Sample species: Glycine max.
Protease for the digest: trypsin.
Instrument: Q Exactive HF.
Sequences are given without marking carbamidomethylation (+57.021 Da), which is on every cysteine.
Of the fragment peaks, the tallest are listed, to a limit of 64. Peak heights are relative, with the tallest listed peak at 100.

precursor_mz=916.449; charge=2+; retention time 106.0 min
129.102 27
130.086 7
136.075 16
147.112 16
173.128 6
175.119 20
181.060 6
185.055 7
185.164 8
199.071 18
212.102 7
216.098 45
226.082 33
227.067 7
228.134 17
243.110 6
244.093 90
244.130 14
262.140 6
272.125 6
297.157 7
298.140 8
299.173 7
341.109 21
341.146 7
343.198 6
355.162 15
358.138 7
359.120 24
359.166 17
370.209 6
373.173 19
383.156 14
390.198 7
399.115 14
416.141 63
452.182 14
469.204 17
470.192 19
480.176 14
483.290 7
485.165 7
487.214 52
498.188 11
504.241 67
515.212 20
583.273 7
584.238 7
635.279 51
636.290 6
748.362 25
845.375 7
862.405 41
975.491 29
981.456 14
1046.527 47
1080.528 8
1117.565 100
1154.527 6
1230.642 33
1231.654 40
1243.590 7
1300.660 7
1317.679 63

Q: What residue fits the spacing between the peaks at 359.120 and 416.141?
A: Spacing 57.021 -> glycine (G), residue mass 57.021.

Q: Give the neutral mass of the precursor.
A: The neutral mass is 1830.883 Da, from (m/z − 1.00728) × 2.

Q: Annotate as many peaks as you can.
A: {"y1": 147.112, "y2": 262.140, "y3": 390.198, "y4": 504.241, "y5": 635.279, "y6": 748.362, "y7": 862.405, "y8": 975.491, "y9": 1046.527, "y10": 1117.565, "y11": 1230.642, "y12": 1317.679, "b2": 244.093, "b3": 359.120, "b4": 416.141, "b5": 515.212, "y1-H2O": 129.102, "y1-NH3": 130.086, "y2-H2O": 244.130, "y3-NH3": 373.173, "y4-NH3": 487.214, "y7-NH3": 845.375, "y12-NH3": 1300.660, "b2-H2O": 226.082, "b2-NH3": 227.067, "b3-H2O": 341.109, "b4-NH3": 399.115, "b5-NH3": 498.188, "b6-H2O": 584.238, "a2": 216.098, "int(LN)": 228.134, "int(NQ)": 243.110, "int(DGV)": 272.125, "int(ALN)": 299.173, "int(SIAA)": 343.198, "int(AALN)": 370.209, "y11 13C": 1231.654}

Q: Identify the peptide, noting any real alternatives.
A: NEDGVSIAALNLMNQDK - near certain, 99%

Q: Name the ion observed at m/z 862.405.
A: The ion y7 gives the peak at m/z 862.405; it corresponds to the last 7 residues (NLMNQDK), charge 1+.

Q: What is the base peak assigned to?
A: m/z 1117.565 is assigned as y10, that is, the last 10 residues (AALNLMNQDK), charge 1+.

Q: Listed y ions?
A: y1, y2, y3, y4, y5, y6, y7, y8, y9, y10, y11 and y12.

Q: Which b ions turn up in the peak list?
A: b2, b3, b4 and b5.